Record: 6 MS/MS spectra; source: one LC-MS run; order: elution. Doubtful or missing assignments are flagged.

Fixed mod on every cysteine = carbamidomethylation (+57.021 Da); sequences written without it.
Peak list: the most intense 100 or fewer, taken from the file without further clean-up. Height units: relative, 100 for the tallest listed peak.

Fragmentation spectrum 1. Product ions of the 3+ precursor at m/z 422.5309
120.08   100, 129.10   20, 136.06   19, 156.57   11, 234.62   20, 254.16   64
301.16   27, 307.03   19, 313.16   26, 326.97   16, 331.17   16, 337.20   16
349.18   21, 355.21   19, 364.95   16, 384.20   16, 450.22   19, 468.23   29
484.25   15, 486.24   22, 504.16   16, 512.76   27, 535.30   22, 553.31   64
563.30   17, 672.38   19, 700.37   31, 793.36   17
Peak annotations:
254.16	b2
355.21	b3
553.31	b5
700.37	b6
331.17	y3-H3PO4
468.23	y4-H3PO4
234.62	y4-H3PO4++
337.20	b3-H2O
535.30	b5-H2O
672.38	a6
120.08	immonium F
Interpretation: RPTPTFHSS[Phospho]R
Estimated confidence: 55%
Close rivals: RPTPTFHS[Phospho]SR, 40%
Localization is not certain.
Protein match: Microtubule-actin cross-linking factor 1, isoforms 6/7 (MACF1, O94854)

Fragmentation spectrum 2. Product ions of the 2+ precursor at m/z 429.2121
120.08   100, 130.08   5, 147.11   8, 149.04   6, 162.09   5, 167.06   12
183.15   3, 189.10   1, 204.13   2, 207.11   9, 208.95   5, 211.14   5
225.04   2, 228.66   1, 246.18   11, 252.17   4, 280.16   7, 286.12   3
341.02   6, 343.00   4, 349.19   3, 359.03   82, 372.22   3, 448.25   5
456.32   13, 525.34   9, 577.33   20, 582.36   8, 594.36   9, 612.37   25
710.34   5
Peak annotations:
147.11	y1
246.18	y2
456.32	y4
228.66	y4++
710.34	y6
130.08	y1-NH3
525.34	y5-H3PO4
612.37	y6-H3PO4
207.11	a2
183.15	internal-PI-CO
211.14	internal-PI
120.08	immonium F
Interpretation: FSS[Phospho]PIVK
Estimated confidence: 75%
Close rivals: FS[Phospho]SPIVK, 25%
Localization is not certain.
Protein match: Nuclear pore complex protein Nup153 (NUP153, P49790)

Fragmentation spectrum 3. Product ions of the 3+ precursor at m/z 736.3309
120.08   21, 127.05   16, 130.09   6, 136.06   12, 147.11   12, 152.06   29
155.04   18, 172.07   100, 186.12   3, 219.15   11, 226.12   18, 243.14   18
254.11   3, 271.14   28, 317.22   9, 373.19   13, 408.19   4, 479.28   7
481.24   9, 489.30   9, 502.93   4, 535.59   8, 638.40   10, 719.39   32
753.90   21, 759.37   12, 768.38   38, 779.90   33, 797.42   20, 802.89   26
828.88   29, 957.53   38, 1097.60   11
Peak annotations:
147.11	y1
317.22	y3
489.30	y5
957.53	y9
479.28	y9++
768.38	y15++
172.07	b2
271.14	b3
130.09	y1-NH3
1097.60	y11-H3PO4
719.39	y15-H3PO4++
759.37	y15-H2O++
802.89	y16-H3PO4++
155.04	b2-NH3
254.11	b3-NH3
243.14	a3
120.08	immonium F
Interpretation: GNVFSS[Phospho]PTAAGT[Phospho]PNKETAGLK
Estimated confidence: 75%
Close rivals: GNVFSS[Phospho]PT[Phospho]AAGTPNKETAGLK, 10%
Localization is not certain.
Protein match: Caldesmon (CALD1, Q05682)

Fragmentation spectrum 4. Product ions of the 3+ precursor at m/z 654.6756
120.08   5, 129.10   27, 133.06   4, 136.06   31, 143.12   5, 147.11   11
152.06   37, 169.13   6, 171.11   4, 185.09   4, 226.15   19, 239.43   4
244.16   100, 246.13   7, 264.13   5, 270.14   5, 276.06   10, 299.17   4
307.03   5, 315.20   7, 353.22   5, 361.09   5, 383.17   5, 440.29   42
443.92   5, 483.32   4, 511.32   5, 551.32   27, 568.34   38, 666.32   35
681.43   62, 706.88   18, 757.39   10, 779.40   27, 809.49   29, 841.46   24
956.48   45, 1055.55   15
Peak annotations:
147.11	y1
244.16	y2
440.29	y4
568.34	y5
681.43	y6
841.46	y7
956.48	y8
1055.55	y9
666.32	b6
779.40	b7
129.10	y1-H2O
226.15	y2-H2O
551.32	y5-NH3
511.32	b5-H3PO4
809.49	b8-H3PO4
143.12	internal-IG-CO
171.11	internal-IG
276.06	internal-DC
299.17	internal-GIQ
Interpretation: KLSS[Phospho]IGIQVDCIQPVPK
Estimated confidence: 50%
Close rivals: KLS[Phospho]SIGIQVDCIQPVPK, 45%
Localization is not certain.
Protein match: Disks large-associated protein 4 (DLGAP4, Q9Y2H0)

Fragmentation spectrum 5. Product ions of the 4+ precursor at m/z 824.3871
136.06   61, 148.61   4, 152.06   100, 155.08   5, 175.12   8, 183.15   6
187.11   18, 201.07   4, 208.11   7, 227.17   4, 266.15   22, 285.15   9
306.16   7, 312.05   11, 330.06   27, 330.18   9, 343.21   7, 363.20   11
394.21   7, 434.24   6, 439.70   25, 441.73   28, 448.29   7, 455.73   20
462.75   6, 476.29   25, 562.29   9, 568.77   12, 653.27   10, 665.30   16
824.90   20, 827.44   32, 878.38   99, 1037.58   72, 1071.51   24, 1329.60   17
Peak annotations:
175.12	y1
306.16	y2
653.27	y5
878.38	y7
439.70	y7++
1329.60	y11
665.30	y11++
394.21	b5
562.29	b7
827.44	b10
1037.58	b12
208.11	b3-H2O
155.08	internal-GP
266.15	internal-PPA
363.20	internal-PPAP
476.29	internal-PPAPI
Interpretation: AGPPAPAPPAPIPPPAPSQSS[Phospho]PPEQPQSMEMR
Estimated confidence: 55%
Close rivals: AGPPAPAPPAPIPPPAPS[Phospho]QSSPPEQPQSMEMR, 20%; AGPPAPAPPAPIPPPAPSQS[Phospho]SPPEQPQSMEMR, 15%
Localization is not certain.
Protein match: RelA-associated inhibitor (PPP1R13L, Q8WUF5)

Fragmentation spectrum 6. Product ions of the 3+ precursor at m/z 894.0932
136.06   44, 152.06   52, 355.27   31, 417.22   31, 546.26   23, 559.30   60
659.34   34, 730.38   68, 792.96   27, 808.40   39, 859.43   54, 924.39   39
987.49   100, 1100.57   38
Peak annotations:
417.22	y4
546.26	y5
659.34	y6
730.38	y7
859.43	y8
987.49	y9
1100.57	y10
924.39	b9
Interpretation: PSS[Phospho]LLGAAM[Oxidation]PASTSAAALQEALENAGR
Estimated confidence: 45%
Close rivals: PS[Phospho]SLLGAAM[Oxidation]PASTSAAALQEALENAGR, 45%
Localization is not certain.
Protein match: Nuclear pore complex protein Nup155 (NUP155, O75694)

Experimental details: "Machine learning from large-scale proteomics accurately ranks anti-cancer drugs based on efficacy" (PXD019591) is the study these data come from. The sample originates from Homo sapiens. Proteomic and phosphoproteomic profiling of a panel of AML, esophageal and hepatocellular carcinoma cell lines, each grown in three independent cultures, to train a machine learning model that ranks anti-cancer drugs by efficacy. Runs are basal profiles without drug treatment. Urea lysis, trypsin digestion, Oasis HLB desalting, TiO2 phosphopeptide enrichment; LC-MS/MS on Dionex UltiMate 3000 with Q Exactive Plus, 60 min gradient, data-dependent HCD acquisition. Sample conditions: material: cancer cell line. Proteolytic enzyme: trypsin. Acquisition was done on Q Exactive Plus.